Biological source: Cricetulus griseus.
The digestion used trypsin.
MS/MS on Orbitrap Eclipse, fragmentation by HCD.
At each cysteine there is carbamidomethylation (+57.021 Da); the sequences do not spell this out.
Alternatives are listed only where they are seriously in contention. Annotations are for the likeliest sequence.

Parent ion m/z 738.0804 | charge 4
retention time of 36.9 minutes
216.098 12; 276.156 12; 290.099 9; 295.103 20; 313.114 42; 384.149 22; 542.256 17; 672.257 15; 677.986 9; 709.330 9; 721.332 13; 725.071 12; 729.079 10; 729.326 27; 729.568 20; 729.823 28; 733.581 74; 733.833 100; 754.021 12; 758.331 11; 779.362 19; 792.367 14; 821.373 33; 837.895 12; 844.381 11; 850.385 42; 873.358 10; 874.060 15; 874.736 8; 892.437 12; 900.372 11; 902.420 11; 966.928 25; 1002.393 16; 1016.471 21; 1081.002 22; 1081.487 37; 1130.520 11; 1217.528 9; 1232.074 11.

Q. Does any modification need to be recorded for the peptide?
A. None.

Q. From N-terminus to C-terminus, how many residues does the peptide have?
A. Residue count: 26.

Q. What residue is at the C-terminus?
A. K = lysine.

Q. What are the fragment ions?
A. 276.156 is y2 +EK, 542.256 is y4 +HE, 758.331 is y6 +TD, 873.358 is y7 +D, 1002.393 is y8 +E, 1217.528 is y10 +SK, 709.330 is y12(2+) +TV, 837.895 is y14(2+) +KE, 902.420 is y15(2+) +E, 966.928 is y16(2+) +E, 1016.471 is y17(2+) +V, 677.986 is y17(3+), 1081.002 is y18(2+) +E, 1130.520 is y19(2+) +V, 754.021 is y19(3+), 792.367 is y20(3+) +D, 821.373 is y21(3+) +S, 850.385 is y22(3+) +S, 874.060 is y23(3+) +A, 216.098 is b2 +QS, 313.114 is b3-NH3, 384.149 is b4-NH3, 672.257 is b7-H2O, 900.372 is b9-H2O, 733.581 is p-H2O(4+), 733.833 is p-NH3(4+), 290.099 is internal-SSD

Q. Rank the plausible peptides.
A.
1) QSNASSDVEVEEKETVSKEDTDHEEK (0.99)

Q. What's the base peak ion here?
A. That's p-NH3(4+) at m/z 733.833, in other words the whole peptide after loss of ammonia.

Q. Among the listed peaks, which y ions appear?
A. y2, y4, y6, y7, y8, y10, y12, y14, y15, y16, y17, y18, y19, y20, y21, y22 and y23.

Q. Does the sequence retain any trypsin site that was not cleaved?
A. Yes: after K13 and K18 (2 in all).